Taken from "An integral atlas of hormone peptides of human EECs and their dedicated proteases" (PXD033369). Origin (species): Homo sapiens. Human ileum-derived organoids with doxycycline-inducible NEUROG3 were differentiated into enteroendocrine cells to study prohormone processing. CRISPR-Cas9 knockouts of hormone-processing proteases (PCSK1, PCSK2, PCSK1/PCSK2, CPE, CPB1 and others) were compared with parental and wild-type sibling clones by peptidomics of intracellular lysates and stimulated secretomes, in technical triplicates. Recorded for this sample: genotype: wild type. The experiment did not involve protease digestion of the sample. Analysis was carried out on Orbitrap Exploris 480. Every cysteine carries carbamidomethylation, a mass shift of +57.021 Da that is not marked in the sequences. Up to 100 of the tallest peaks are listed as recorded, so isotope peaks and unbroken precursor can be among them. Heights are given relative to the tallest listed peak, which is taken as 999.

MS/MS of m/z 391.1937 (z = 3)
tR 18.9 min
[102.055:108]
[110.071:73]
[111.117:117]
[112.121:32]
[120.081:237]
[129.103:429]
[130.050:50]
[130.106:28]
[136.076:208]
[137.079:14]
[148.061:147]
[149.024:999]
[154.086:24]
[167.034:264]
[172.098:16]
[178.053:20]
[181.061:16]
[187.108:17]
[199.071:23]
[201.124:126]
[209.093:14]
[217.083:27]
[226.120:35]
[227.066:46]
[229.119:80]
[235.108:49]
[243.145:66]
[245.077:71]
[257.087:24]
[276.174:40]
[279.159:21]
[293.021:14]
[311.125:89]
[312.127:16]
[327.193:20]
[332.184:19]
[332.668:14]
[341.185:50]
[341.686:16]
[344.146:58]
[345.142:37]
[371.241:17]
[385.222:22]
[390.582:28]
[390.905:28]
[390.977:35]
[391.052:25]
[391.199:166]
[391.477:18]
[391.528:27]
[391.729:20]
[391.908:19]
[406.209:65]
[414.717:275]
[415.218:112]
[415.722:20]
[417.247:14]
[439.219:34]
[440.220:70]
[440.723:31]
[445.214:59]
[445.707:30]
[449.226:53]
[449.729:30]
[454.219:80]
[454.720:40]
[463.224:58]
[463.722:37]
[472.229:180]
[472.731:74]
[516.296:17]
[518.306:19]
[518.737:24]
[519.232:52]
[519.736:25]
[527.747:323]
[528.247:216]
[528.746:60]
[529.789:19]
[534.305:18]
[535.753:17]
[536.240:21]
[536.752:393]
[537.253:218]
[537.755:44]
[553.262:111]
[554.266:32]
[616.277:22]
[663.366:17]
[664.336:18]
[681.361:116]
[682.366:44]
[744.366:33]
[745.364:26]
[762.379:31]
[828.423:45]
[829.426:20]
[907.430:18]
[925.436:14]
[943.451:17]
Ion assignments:
| m/z | ion |
|---|---|
| 148.061 | y(1) +E |
| 311.125 | y(2) +Y |
| 439.219 | y(3) +K |
| 553.262 | y(4) +N |
| 681.361 | y(5) +K |
| 341.185 | y(5)^2 |
| 828.423 | y(6) +F |
| 414.717 | y(6)^2 |
| 943.451 | y(7) +D |
| 472.229 | y(7)^2 |
| 536.752 | y(8)^2 +E |
| 229.119 | b(2) +VE |
| 344.146 | b(3) +D |
| 130.050 | y(1)-H2O |
| 536.240 | y(4)-NH3 |
| 664.336 | y(5)-NH3 |
| 332.668 | y(5)-NH3^2 |
| 406.209 | y(6)-NH3^2 |
| 925.436 | y(7)-H2O |
| 463.224 | y(7)-H2O^2 |
| 527.747 | y(8)-H2O^2 |
| 201.124 | a(2) |
| 217.083 | int(ED-CO) |
| 227.066 | int(ED-H2O) |
| 243.145 | int(KN) |
| 245.077 | int(ED) |
| 371.241 | int(KNK) |
| 391.199 | int(DFK) |
| 518.306 | int(FKNK) |
| 534.305 | int(KNKY) |
| 102.055 | Imm-E |
| 120.081 | Imm-F |
| 136.076 | Imm-Y |
| 137.079 | Imm-Y M+1 |
| 312.127 | y(2) M+1 |
| 341.686 | y(5)^2 M+1 |
| 415.218 | y(6)^2 M+1 |
| 415.722 | y(6)^2 M+2 |
| 463.722 | y(7)-H2O^2 M+1 |
| 472.731 | y(7)^2 M+1 |
| 528.247 | y(8)-H2O^2 M+1 |
| 528.746 | y(8)-H2O^2 M+2 |
| 537.253 | y(8)^2 M+1 |
| 537.755 | y(8)^2 M+2 |
| 554.266 | y(4) M+1 |
| 682.366 | y(5) M+1 |
| 829.426 | y(6) M+1 |
Likeliest peptide: VEDFKNKYE
Chance of being right: 99%
Close rivals: none found
Monoisotopic mass: 1170.5557 Da; Mass error: +3.0 ppm; Matched intensity: 56%; Precursor neutral mass: 1170.559 Da